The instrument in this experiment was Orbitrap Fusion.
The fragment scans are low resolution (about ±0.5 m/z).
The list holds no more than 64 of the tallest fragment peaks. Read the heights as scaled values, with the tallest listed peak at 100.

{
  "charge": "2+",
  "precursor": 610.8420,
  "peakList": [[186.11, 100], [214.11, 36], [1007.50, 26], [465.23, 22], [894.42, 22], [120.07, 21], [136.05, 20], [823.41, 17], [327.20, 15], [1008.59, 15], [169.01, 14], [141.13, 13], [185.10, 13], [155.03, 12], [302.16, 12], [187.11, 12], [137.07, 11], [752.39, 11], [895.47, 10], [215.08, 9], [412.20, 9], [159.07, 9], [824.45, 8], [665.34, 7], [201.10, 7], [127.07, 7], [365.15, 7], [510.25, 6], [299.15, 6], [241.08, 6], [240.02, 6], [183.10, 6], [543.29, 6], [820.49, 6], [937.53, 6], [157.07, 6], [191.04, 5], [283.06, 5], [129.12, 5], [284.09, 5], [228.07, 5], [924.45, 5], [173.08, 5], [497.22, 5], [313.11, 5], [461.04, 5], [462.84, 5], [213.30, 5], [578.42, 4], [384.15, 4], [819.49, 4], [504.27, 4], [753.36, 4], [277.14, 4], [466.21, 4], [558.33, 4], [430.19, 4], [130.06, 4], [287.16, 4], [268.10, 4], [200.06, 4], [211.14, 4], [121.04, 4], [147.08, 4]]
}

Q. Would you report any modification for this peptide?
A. Yep: a heavy SILAC label on K11.

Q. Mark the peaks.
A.
y1 155.03
y2 302.16
y3 465.23
y4 578.42
y5 665.34
y6 752.39
y7 823.41
y7^2 412.20
y8 894.42
y9 1007.50
y9^2 504.27
b2 214.11
b3 327.20
a2 186.11
a3 299.15
imm F 120.07
imm Y 136.05
y3 isotope 466.21
y6 isotope 753.36
y7 isotope 824.45
y8 isotope 895.47
y9 isotope 1008.59

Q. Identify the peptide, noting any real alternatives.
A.
* NVLAASSIYFK[Label:13C(6)15N(2)] | 0.99

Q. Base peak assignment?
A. The peak at m/z 186.11 comes from a2, that is, the first 2 residues (NV), charge 1+, minus CO.